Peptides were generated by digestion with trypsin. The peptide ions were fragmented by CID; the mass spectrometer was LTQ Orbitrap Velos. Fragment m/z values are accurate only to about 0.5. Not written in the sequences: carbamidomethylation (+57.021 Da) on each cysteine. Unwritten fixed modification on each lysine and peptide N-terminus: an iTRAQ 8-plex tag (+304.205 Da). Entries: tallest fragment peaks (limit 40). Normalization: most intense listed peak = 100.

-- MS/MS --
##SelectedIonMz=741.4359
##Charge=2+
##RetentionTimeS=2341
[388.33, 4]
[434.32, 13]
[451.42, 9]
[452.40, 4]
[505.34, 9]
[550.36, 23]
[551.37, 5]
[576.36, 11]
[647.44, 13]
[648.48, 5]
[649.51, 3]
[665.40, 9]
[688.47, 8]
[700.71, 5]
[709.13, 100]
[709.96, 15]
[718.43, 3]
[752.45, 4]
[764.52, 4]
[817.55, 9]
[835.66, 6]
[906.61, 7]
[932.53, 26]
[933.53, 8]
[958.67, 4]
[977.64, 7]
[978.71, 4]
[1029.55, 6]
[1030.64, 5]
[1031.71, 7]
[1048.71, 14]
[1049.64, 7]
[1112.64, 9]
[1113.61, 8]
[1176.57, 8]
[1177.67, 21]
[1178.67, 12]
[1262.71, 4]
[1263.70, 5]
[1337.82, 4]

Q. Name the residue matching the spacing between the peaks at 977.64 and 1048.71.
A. The residue matching the gap of 71.07 is alanine (A), residue mass 71.04.

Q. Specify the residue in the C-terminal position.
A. K, lysine.

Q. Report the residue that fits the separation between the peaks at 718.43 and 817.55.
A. The gap equals 99.12 and corresponds to valine (V), which has a residue mass of 99.07.

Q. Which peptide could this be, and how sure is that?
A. EAAAAVDVK, 90%

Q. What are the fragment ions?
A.
  451.42 y1+
  550.36 y2+
  665.40 y3+
  764.52 y4+
  835.66 y5+
  906.61 y6+
  977.64 y7+
  1048.71 y8+
  434.32 b1+
  505.34 b2+
  576.36 b3+
  647.44 b4+
  718.43 b5+
  817.55 b6+
  932.53 b7+
  452.40 y1+ iso1
  551.37 y2+ iso1
  933.53 b7+ iso1
  978.71 y7+ iso1
  1049.64 y8+ iso1

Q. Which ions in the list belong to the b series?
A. b1, b2, b3, b4, b5, b6 and b7.